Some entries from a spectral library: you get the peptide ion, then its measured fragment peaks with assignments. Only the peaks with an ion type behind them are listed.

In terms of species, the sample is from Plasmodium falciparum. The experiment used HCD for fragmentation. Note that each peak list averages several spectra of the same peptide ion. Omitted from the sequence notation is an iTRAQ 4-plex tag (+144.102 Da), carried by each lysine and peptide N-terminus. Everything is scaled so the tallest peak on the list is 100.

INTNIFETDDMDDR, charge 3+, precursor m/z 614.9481
102.055	18	immonium E
145.109	32	tag ion
175.120	51	y(1)
200.141	10	int(NI-CO)
228.135	25	int(NI)
258.195	19	b(1)
277.120	11	int(FE)
290.148	55	y(2)
372.239	13	b(2)
455.277	18	b(3)-H2O
473.287	13	b(3)
536.216	25	y(4)
569.320	16	b(4)-H2O
587.331	100	b(4)
651.244	28	y(5)
700.418	47	b(5)
766.272	17	y(6)
867.320	28	y(7)
996.364	16	y(8)
Conf.: 0.99

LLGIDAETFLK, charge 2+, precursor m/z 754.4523
145.109	26	tag ion
258.193	4	b(1)
274.188	5	y(1)-NH3
291.215	100	y(1)
404.299	37	y(2)
428.299	15	b(3)
513.388	14	a(4)
541.383	10	b(4)
551.367	22	y(3)
652.415	29	y(4)
656.409	34	b(5)
727.446	6	b(6)
781.458	6	y(5)
834.484	63	y(6)-H2O
852.494	15	y(6)
856.484	5	b(7)
967.523	11	y(7)
Conf.: 0.99

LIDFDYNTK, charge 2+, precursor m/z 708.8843
136.076	10	immonium Y
145.109	35	tag ion
230.199	10	a(1)
258.193	13	b(1)
291.215	100	y(1)
371.279	14	b(2)
392.263	40	y(2)
486.304	77	b(3)
489.280	8	y(3)-NH3
506.305	29	y(3)
652.344	6	y(4)-NH3
669.368	52	y(4)
748.399	24	b(5)
784.396	18	y(5)
931.463	27	y(6)
1046.492	14	y(7)
Conf.: 0.99

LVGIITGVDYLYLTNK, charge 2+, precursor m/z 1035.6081
136.075	35	immonium Y
145.107	46	tag ion
171.112	8	int(GI)
230.197	10	a(1)
258.192	23	b(1)
291.214	100	y(1)
357.261	9	b(2)
388.230	9	y(2)-NH3
405.256	20	y(2)
414.282	59	b(3)
499.371	18	a(4)
506.304	24	y(3)
527.365	35	b(4)
619.387	15	y(4)
782.452	11	y(5)
Conf.: 0.99

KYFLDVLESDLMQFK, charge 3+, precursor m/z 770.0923
136.076	9	immonium Y
145.108	3	tag ion
243.134	3	int(LE)
291.215	21	y(1)
364.223	5	b(3) 2+
420.764	4	b(4) 2+
438.284	24	y(2)
478.278	100	b(5) 2+
527.813	28	b(6) 2+
548.332	5	y(3)-H2O
549.315	15	y(3)-NH3
566.342	10	y(3)
580.370	2	b(2)
584.352	10	b(7) 2+
648.876	10	b(8) 2+
692.393	3	b(9) 2+
697.383	18	y(4)
727.439	3	b(3)
740.900	4	b(10)-H2O 2+
749.906	20	b(10) 2+
810.467	8	y(5)
840.525	3	b(4)
925.494	5	y(6)
955.550	17	b(5)
1012.525	11	y(7)
1054.618	7	b(6)
1141.569	8	y(8)
Conf.: 0.99

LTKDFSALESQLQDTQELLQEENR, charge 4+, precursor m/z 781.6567
145.108	49	tag ion
175.119	43	y(1)
289.162	35	y(2)
526.307	48	b(7) 2+
547.248	37	y(4)
582.848	38	b(8) 2+
647.370	100	b(9) 2+
675.305	38	y(5)
690.890	34	b(10) 2+
745.909	50	b(11)-H2O 2+
746.402	45	b(11)-NH3 2+
754.917	72	b(11) 2+
788.388	33	y(6)
811.453	33	b(12) 2+
901.484	33	y(7)
Conf.: 0.99